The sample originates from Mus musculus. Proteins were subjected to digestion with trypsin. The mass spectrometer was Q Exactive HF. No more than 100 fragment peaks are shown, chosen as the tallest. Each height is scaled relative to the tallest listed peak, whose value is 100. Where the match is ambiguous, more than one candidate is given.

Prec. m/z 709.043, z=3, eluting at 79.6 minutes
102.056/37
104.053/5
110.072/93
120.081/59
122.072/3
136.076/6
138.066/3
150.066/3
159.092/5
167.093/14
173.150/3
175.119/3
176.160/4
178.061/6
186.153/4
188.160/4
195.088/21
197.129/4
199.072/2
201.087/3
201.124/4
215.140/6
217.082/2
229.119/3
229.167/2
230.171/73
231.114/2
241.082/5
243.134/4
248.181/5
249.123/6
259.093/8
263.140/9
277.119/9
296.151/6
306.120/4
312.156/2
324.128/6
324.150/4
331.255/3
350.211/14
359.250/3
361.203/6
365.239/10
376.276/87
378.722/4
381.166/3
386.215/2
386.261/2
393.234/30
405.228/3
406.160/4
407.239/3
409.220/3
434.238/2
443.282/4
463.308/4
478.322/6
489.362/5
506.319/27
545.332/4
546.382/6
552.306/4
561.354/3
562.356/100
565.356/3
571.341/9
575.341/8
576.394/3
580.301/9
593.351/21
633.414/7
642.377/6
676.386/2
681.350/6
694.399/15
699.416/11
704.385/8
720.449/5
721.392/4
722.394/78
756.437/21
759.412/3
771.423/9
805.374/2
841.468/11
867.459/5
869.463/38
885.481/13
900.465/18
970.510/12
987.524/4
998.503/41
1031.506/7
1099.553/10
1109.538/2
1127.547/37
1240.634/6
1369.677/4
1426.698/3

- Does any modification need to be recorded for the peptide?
  Yes, it bears a TMT 6/10/11-plex tag on the N-terminus and a TMT 6/10/11-plex tag on K13.

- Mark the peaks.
  y1: 376.276
y2: 562.356
y3: 699.416
y3++: 350.211
y4: 756.437
y4++: 378.722
y5: 885.481
b1: 393.234
b2: 506.319
b3: 593.351
b4: 722.394
b5: 869.463
b6: 998.503
b7: 1127.547
b8: 1240.634
b9: 1369.677
b10: 1426.698
y1-NH3: 359.250
y2-NH3: 545.332
y5-H2O++: 434.238
b3-H2O: 575.341
b4-H2O: 704.385
b7-H2O: 1109.538
a1: 365.239
a2: 478.322
a3: 565.356
a4: 694.399
a5: 841.468
a6: 970.510
a7: 1099.553
internal-GH-CO: 167.093
internal-GH: 195.088
internal-SE-H2O: 199.072
internal-LS: 201.124
internal-EI-CO: 215.140
internal-SE: 217.082
internal-EE-H2O: 241.082
internal-EI: 243.134
internal-EF-CO: 249.123
internal-EE: 259.093
internal-EF: 277.119
internal-GHW: 381.166
internal-EFE: 406.160
imm E: 102.056
imm H: 110.072
imm F: 120.081
imm Y: 136.076
imm W: 159.092
tag ion: 230.171

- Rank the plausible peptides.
  (+229.16)-YLSEFEEIEGHWK(+229.16) [secure]

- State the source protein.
  Dystrophin (Dmd, P11531), residues 1020 to 1032 (shared; other genes: 1).

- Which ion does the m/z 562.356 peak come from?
  Identity of m/z 562.356: y2 - the last 2 residues (WK), charge 1+.